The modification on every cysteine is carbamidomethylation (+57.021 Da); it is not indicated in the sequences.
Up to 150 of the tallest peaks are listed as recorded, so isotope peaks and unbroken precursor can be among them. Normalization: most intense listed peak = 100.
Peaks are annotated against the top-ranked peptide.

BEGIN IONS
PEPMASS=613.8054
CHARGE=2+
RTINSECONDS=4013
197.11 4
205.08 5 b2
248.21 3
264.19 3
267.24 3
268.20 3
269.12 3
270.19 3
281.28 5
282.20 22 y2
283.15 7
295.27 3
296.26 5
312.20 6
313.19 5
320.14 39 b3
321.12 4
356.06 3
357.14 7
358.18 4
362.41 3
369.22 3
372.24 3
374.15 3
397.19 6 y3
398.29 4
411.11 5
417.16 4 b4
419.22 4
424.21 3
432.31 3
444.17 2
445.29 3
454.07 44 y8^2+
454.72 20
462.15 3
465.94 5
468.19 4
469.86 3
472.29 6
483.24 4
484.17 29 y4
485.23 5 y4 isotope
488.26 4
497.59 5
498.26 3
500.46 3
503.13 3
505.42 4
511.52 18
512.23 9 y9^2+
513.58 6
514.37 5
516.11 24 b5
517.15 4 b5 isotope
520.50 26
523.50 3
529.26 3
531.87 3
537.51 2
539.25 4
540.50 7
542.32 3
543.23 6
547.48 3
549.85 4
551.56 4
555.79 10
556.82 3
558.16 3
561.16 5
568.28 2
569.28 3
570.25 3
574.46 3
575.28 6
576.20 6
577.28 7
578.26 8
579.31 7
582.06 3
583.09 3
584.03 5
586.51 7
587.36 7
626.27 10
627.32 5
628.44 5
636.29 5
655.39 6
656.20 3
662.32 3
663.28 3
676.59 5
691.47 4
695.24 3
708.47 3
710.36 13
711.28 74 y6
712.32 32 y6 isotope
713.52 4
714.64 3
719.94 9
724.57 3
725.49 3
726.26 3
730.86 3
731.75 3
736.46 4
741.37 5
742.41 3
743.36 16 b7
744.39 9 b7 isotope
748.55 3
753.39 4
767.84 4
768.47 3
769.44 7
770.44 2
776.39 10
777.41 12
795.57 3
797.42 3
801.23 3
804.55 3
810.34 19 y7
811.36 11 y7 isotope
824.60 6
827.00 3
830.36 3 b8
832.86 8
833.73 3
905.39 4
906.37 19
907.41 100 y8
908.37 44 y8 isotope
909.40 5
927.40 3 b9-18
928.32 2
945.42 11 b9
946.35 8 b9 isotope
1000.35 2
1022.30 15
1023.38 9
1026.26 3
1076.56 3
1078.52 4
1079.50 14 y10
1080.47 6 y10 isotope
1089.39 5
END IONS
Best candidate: FGDPVVQSDMK[Label:2H(4)] [98%]
Theoretical neutral mass: 1225.5951 Da
Mass error: +0.9 ppm
Share of listed intensity explained: 47%
Bonds covered: 8 of 10
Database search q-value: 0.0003
Organism: Homo sapiens
Residues the ladder does not order: V6-Q7, M10-K11

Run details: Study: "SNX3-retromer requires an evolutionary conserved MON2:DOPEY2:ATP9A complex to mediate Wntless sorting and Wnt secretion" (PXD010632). Derived from Homo sapiens. Experimental condition: strain: RPE-1; material: cell lysate; extract: GFP nanotrap immunoprecipitation; silac channels: GFP (light), GFP-SNX3 (medium), GFP-SNX12 (heavy). Proteolytic enzyme: trypsin. Note that the data were acquired on LTQ Orbitrap Velos with CID fragmentation. Fragments were measured at unit resolution, so match them within 0.5 m/z.